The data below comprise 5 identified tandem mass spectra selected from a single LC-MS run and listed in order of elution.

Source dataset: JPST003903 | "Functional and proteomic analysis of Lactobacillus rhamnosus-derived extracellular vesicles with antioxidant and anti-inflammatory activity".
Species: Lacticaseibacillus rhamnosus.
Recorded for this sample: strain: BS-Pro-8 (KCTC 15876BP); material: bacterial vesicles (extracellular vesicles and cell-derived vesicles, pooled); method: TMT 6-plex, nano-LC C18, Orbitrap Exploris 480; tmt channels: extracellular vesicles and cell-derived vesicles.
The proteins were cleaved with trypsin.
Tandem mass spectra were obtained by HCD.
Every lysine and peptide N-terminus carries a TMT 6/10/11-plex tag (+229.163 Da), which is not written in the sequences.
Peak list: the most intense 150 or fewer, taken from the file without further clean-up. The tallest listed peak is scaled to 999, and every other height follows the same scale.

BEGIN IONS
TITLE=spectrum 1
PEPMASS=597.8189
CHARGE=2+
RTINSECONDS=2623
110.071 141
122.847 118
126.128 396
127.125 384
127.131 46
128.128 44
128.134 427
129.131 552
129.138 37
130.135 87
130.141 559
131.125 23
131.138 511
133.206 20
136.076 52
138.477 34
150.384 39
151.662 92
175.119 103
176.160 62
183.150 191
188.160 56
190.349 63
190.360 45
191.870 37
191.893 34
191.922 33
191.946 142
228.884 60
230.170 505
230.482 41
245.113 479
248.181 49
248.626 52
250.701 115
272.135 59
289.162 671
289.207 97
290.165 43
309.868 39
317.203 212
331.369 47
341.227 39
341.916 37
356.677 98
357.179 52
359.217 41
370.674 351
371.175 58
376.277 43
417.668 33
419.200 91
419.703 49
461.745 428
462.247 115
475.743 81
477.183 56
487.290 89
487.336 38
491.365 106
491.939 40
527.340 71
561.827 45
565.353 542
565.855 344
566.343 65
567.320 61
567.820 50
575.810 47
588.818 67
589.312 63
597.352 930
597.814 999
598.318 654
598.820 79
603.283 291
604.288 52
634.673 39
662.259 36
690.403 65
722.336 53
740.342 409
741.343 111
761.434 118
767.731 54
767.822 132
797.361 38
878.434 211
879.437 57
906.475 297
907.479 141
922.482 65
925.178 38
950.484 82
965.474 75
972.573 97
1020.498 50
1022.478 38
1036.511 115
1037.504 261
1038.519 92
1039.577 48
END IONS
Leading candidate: SPIYTDNR
How sure: probable
Peak labels: 175.12: y1+, 289.16: y2+, 878.43: y7+, 317.20: b1+, 527.34: b3+, 690.40: b4+, 906.48: b6+, 272.14: y2-NH3+, 289.21: a1+, 588.82: parent-H2O++, 589.31: parent-NH3++, 136.08: immonium Y, 230.17: cleaved tag, 126.13: reporter, 127.13: reporter, 127.13: reporter, 128.13: reporter, 128.13: reporter, 129.13: reporter, 129.14: reporter, 130.14: reporter, 130.14: reporter, 131.14: reporter, 290.17: y2+ M+1, 879.44: y7+ M+1, 907.48: b6+ M+1

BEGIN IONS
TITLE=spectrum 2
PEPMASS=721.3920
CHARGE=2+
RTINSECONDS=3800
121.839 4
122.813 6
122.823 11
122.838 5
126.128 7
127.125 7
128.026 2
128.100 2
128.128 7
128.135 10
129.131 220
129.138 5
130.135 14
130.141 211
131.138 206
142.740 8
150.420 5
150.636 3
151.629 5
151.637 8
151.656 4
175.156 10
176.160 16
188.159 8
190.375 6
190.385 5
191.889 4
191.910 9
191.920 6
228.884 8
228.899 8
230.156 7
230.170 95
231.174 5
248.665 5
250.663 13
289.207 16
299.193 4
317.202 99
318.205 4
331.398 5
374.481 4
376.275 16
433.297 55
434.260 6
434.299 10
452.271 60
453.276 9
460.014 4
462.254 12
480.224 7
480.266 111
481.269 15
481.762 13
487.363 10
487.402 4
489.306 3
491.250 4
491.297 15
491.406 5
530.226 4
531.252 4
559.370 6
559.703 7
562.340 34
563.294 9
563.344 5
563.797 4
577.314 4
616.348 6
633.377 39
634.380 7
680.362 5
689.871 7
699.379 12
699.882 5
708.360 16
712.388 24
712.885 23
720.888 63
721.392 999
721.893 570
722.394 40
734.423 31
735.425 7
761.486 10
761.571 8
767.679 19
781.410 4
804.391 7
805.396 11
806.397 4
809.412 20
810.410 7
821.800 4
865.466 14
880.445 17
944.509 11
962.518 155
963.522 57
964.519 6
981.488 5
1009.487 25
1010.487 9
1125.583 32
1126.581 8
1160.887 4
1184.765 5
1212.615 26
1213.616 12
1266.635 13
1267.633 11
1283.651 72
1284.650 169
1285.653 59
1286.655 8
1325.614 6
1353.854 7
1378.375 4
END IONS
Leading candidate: SYPMTAEGK
How sure: confident
Peak labels: 376.28: y1+, 433.30: y2+, 562.34: y3+, 633.38: y4+, 734.42: y5+, 865.47: y6+, 962.52: y7+, 481.76: y7++, 1125.58: y8+, 563.29: y8++, 317.20: b1+, 480.27: b2+, 577.31: b3+, 708.36: b4+, 809.41: b5+, 880.45: b6+, 1009.49: b7+, 616.35: y4-NH3+, 944.51: y7-H2O+, 462.25: b2-H2O+, 289.21: a1+, 452.27: a2+, 680.36: a4+, 781.41: a5+, 981.49: a7+, 712.39: parent-H2O++, 721.39: parent++, 530.23: int. PMTAE, 230.17: cleaved tag, 126.13: reporter, 127.13: reporter, 128.13: reporter, 128.14: reporter, 129.13: reporter, 129.14: reporter, 130.14: reporter, 130.14: reporter, 131.14: reporter, 231.17: cleaved tag M+1, 318.21: b1+ M+1, 434.30: y2+ M+1, 453.28: a2+ M+1, 481.27: b2+ M+1, 563.34: y3+ M+1, 563.80: y8++ M+1, 634.38: y4+ M+1, 712.89: parent-H2O++ M+1, 721.89: parent++ M+1, 722.39: parent++ M+2, 735.43: y5+ M+1, 810.41: b5+ M+1, 963.52: y7+ M+1, 964.52: y7+ M+2, 1010.49: b7+ M+1, 1126.58: y8+ M+1

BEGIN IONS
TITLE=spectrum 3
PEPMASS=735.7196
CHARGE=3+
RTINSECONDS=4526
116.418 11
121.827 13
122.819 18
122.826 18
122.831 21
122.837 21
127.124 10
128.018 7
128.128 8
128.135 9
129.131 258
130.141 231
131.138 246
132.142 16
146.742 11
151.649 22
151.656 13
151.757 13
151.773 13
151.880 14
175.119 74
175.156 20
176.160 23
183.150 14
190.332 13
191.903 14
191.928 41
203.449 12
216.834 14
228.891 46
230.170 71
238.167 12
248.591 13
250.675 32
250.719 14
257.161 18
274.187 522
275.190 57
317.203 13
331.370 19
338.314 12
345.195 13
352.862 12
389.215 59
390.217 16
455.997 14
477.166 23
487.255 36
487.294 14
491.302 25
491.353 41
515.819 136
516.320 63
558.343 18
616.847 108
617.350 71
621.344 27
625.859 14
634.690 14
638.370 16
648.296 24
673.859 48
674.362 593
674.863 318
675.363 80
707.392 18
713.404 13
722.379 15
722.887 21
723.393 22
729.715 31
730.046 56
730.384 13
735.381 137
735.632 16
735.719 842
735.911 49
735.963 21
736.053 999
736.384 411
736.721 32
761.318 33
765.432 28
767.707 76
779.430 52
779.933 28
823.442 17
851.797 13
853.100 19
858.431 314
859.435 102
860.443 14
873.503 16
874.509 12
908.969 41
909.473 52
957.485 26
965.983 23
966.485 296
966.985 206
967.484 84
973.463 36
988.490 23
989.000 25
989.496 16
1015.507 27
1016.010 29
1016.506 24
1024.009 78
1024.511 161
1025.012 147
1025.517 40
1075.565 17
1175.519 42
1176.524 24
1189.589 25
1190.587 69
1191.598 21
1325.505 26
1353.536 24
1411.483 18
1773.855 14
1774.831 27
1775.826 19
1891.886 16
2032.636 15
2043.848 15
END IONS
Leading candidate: SGALKDSDDPLSGDDVR
How sure: confident
Peak labels: 175.12: y1+, 274.19: y2+, 389.22: y3+, 648.30: y6+, 858.43: y8+, 973.46: y9+, 1175.52: y11+, 317.20: b1+, 558.34: b4+, 515.82: b6++, 616.85: b8++, 674.36: b9++, 722.89: b10++, 779.43: b11++, 908.97: b14++, 966.49: b15++, 257.16: y2-NH3+, 957.49: b15-H2O++, 729.72: parent-H2O+++, 730.05: parent-NH3+++, 735.72: parent+++, 230.17: cleaved tag, 127.12: reporter, 128.13: reporter, 128.14: reporter, 129.13: reporter, 130.14: reporter, 131.14: reporter, 132.14: reporter M+1, 275.19: y2+ M+1, 390.22: y3+ M+1, 516.32: b6++ M+1, 617.35: b8++ M+1, 674.86: b9++ M+1, 675.36: b9++ M+2, 723.39: b10++ M+1, 730.38: parent-NH3+++ M+1, 736.05: parent+++ M+1, 736.38: parent+++ M+2, 736.72: parent+++ M+3, 779.93: b11++ M+1, 859.44: y8+ M+1, 860.44: y8+ M+2, 909.47: b14++ M+1, 966.99: b15++ M+1, 967.48: b15++ M+2, 1176.52: y11+ M+1

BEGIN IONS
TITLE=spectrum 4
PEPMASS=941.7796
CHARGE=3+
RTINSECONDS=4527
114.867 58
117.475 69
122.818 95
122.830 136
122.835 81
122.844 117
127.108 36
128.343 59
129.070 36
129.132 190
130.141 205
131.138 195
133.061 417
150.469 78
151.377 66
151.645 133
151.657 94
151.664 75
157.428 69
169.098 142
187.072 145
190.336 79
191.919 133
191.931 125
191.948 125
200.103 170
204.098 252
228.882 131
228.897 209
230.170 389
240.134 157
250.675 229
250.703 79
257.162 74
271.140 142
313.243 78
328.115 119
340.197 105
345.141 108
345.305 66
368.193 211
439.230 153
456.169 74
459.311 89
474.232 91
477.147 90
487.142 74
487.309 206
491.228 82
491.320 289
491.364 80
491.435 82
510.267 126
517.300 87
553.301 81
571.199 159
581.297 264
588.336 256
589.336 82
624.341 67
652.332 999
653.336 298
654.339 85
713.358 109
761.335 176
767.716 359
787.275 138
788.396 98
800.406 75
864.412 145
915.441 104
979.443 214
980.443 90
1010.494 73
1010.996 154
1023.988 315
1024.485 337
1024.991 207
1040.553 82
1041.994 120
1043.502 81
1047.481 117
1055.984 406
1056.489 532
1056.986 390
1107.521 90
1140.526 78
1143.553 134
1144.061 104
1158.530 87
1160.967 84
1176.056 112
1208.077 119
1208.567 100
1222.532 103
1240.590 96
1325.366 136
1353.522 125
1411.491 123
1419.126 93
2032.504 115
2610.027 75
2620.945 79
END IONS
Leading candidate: M[Oxidation]GFAPDDQDTDADEKPAAQAAAN
How sure: probable
Peak labels: 133.06: y1+, 204.10: y2+, 474.23: y5+, 713.36: y8+, 581.30: b3+, 652.33: b4+, 864.41: b6+, 979.44: b7+, 1222.53: b9+, 1055.98: b15++, 187.07: y2-NH3+, 517.30: b3-CH4SO+, 588.34: b4-CH4SO+, 915.44: b7-CH4SO+, 1043.50: b8-CH4SO+, 1158.53: b9-CH4SO+, 1047.48: b15-NH3++, 553.30: a3+, 624.34: a4+, 240.13: int. PAA, 271.14: int. AAQ, 328.12: int. PDD, 345.14: int. QDT, 368.19: int. PAAQ, 439.23: int. PAAQA, 456.17: int. PDDQ, 510.27: int. PAAQAA, 571.20: int. PDDQD, 230.17: cleaved tag, 129.13: reporter, 130.14: reporter, 131.14: reporter, 589.34: b4-CH4SO+ M+1, 653.34: b4+ M+1, 654.34: b4+ M+2, 980.44: b7+ M+1, 1056.49: b15++ M+1, 1056.99: b15++ M+2

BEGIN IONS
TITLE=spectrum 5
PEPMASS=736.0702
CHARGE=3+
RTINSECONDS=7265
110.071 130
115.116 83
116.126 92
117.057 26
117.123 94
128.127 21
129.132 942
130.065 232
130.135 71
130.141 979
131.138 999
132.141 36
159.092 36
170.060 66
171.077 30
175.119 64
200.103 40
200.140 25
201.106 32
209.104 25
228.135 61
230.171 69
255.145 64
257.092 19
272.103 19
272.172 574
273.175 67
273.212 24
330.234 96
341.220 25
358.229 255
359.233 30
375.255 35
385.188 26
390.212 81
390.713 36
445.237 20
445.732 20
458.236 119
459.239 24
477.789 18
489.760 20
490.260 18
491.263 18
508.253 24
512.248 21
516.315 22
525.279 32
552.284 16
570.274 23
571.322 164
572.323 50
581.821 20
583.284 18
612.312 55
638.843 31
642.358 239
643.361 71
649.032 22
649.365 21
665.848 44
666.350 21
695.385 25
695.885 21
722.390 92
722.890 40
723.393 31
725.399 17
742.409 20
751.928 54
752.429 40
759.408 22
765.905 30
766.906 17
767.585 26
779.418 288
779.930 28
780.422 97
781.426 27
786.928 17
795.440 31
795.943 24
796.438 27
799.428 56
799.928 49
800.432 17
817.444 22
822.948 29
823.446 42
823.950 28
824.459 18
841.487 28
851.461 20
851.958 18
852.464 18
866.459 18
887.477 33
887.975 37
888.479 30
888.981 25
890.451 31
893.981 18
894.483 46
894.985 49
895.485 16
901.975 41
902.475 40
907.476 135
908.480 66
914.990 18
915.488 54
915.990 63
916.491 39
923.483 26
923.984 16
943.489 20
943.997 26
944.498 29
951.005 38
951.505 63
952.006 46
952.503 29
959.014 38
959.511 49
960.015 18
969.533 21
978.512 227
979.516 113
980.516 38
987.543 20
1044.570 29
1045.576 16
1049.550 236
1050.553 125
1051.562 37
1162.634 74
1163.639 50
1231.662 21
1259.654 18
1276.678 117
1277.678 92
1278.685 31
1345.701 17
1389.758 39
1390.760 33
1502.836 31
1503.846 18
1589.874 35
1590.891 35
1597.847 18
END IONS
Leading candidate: LTYNVRGENIEVTEAIR
How sure: probable
Peak labels: 175.12: y1+, 817.44: y7+, 1044.57: y9+, 1162.63: b8+, 581.82: b8++, 1276.68: b9+, 638.84: b9++, 1389.76: b10+, 695.39: b10++, 571.32: y5-H2O+, 799.43: y7-H2O+, 923.48: y16-H2O++, 1259.65: b9-NH3+, 851.46: b13-NH3++, 915.49: b14-H2O++, 951.01: b15-H2O++, 230.17: cleaved tag, 128.13: reporter, 129.13: reporter, 130.14: reporter, 130.14: reporter, 131.14: reporter, 132.14: reporter M+1, 572.32: y5-H2O+ M+1, 695.89: b10++ M+1, 800.43: y7-H2O+ M+1, 851.96: b13-NH3++ M+1, 852.46: b13-NH3++ M+2, 915.99: b14-H2O++ M+1, 916.49: b14-H2O++ M+2, 923.98: y16-H2O++ M+1, 951.51: b15-H2O++ M+1, 952.01: b15-H2O++ M+2, 952.50: b15-H2O++ M+3, 1045.58: y9+ M+1, 1163.64: b8+ M+1, 1277.68: b9+ M+1, 1278.69: b9+ M+2, 1390.76: b10+ M+1